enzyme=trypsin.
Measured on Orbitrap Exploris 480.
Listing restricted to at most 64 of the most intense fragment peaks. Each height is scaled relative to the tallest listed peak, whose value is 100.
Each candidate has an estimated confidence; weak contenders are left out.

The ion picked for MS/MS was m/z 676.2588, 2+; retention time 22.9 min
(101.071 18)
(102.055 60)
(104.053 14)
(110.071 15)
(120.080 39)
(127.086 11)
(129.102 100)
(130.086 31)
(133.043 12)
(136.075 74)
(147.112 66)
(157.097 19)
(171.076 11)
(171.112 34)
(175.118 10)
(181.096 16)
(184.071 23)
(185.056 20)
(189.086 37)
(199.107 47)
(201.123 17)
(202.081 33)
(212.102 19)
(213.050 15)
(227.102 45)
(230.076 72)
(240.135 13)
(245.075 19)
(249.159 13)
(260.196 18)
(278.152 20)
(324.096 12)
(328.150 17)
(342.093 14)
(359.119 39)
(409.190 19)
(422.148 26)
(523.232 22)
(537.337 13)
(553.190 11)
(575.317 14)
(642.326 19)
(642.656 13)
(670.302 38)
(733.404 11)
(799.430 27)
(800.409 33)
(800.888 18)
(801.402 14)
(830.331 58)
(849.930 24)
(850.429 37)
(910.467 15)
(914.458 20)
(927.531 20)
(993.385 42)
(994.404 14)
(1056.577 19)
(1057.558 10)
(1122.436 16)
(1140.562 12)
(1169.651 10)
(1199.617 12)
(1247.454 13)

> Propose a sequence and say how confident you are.
NDEYC(cam)FNMMK
Match probability: 99%
Also possible: none

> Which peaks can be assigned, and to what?
102.06 Imm-E, 104.05 Imm-M, 120.08 Imm-F, 129.10 y(1)-H2O+, 130.09 y(1)-NH3+, 133.04 Imm-C(cam), 136.08 Imm-Y, 147.11 y(1)+, 202.08 a(2)+, 213.05 b(2)-NH3+, 230.08 b(2)+, 278.15 y(2)+, 342.09 b(3)-NH3+, 359.12 b(3)+, 409.19 y(3)+, 422.15 int. C(cam)FN, 523.23 y(4)+, 553.19 int. C(cam)FNM, 670.30 y(5)+, 830.33 y(6)+, 993.39 y(7)+, 1122.44 y(8)+

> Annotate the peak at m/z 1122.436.
m/z 1122.436 is identified as y(8)+, representing the last 8 residues (EYCFNMMK), charge 1+.

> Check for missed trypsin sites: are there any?
Missed sites: 0.

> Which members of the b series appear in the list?
b2 and b3.